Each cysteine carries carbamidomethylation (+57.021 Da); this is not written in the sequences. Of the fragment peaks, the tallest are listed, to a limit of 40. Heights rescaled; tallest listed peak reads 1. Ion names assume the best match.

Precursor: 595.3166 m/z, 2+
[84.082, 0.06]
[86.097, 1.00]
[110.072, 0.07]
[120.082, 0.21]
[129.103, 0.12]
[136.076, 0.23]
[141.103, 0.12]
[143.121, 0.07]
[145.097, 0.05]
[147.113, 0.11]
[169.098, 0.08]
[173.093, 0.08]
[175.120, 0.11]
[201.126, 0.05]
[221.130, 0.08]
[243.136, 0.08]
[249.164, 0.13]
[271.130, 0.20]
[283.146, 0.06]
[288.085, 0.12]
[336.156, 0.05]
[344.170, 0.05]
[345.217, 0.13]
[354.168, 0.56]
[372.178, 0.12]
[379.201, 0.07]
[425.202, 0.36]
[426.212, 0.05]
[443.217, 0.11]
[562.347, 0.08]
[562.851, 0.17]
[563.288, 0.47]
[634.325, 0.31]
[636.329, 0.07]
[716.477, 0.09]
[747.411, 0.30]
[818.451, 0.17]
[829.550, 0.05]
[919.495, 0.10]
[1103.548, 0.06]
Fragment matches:
  86.097 imm. L/I
  354.168 b3-H2O+
  563.288 y5+
  425.202 b4-H2O+
  634.325 y6+
  747.411 y7+
  271.130 b2+
  818.451 y8+
  372.178 b3+
  141.103 internal-AP-CO
  129.103 y1-H2O+
  443.217 b4+
  147.113 y1+
  919.495 y9+
  243.136 a2+
  173.093 internal-TA
  169.098 internal-AP
  379.201 y3+
  84.082 imm. K-NH3
  145.097 internal-TA-CO
Suggested sequence: [Formyl]-EITALAPSTMK
Estimated probability: 90%
Molecular formula: C51H88N12O18S | Precursor error: +10.6 ppm | Bonds covered: 7 of 10 | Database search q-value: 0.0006 | Precursor neutral mass: 1188.619 Da

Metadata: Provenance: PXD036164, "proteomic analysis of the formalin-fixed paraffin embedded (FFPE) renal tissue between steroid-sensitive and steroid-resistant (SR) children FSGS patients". The sample comes from Homo sapiens. Recorded for this sample: material: kidney biopsy, formalin-fixed paraffin-embedded; clinical group: focal segmental glomerulosclerosis (children). The sample was digested using trypsin. Recorded with HCD fragmentation (instrument: Q Exactive HF).